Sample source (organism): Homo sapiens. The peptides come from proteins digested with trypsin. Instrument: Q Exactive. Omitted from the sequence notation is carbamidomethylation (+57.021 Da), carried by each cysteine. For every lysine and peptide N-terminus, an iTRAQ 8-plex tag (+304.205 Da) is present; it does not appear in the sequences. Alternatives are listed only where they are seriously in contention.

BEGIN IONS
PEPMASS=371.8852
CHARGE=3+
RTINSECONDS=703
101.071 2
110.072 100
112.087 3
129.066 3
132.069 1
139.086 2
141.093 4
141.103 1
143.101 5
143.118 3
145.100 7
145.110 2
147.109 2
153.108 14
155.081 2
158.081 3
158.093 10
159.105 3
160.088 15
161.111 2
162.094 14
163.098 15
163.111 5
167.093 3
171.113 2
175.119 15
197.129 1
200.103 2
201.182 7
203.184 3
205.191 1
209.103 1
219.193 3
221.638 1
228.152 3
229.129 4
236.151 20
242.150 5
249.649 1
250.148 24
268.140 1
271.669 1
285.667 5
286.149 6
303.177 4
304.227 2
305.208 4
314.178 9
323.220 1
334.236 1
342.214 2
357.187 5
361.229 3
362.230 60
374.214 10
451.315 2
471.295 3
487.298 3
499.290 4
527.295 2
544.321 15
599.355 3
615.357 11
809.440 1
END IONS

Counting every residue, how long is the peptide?
It contains 9 residues.

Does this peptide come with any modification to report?
None to report.

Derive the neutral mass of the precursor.
Using (m/z − 1.00728) × 3, the mass is 1112.634 Da.

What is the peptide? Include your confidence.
{"GHAGLAGAR": 0.99}

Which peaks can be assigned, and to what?
int. AG-CO	101.07
immonium H	110.07
immonium R-NH3	112.09
int. AG	129.07
int. GL-CO	143.12
y1-NH3	158.09
int. GL	171.11
y1	175.12
int. AGA	200.10
int. HA	209.10
y2-NH3	229.13
int. AGL	242.15
b2 2+	250.15
b3 2+	285.67
y3-NH3	286.15
y3	303.18
b4 2+	314.18
a1	334.24
y4-NH3	357.19
b1	362.23
y4	374.21
a2	471.30
y5	487.30
b2	499.29
y6-NH3	527.30
y6	544.32
y7	615.36

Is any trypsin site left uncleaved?
No missed sites.

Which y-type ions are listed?
y1, y3, y4, y5, y6 and y7.

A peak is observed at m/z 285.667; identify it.
Peak m/z 285.667 -> b3 2+: the first 3 residues (GHA), charge 2+.

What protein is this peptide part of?
Collagen alpha-2(I) chain (COL1A2, P08123), residues 511 to 519.